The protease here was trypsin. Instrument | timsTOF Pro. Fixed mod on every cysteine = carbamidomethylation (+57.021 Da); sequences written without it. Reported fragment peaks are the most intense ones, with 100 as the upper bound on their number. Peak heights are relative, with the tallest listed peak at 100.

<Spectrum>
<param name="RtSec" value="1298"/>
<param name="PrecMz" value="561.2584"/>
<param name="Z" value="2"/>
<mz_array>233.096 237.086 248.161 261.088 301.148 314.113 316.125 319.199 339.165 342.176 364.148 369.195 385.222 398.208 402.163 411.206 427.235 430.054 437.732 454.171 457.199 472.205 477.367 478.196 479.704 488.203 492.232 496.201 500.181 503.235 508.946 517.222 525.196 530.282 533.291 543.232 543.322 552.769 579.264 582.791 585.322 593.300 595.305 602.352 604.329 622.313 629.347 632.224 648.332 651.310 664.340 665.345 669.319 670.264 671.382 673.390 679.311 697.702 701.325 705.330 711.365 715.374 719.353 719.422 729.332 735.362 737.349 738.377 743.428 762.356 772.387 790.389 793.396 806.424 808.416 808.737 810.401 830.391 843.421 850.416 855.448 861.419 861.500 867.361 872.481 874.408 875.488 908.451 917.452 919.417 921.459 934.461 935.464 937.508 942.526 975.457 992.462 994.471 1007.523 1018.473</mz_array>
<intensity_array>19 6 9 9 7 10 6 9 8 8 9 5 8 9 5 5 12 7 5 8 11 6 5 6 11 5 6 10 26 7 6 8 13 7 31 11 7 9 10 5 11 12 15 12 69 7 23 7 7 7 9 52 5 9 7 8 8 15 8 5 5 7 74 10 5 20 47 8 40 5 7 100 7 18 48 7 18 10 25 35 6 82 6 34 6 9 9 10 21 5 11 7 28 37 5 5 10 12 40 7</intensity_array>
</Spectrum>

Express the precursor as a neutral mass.
1120.502 Da, obtained as 2 × (m/z − 1.00728).

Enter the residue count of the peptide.
The peptide is 11 residues long.

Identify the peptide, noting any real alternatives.
1. EMAADAVDATK (99%)

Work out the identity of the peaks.
a2 233.096, y2 248.161, b2 261.088, b3-H2O 314.113, y3 319.199, b5-H2O 500.181, y5 533.291, y6 604.329, y7 719.353, y8-H2O 772.387, y8 790.389, y9-H2O 843.421, y9 861.419, y10-NH3 975.457, y10 992.462

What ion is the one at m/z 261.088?
What appears at m/z 261.088 is b2, namely the first 2 residues (EM), charge 1+.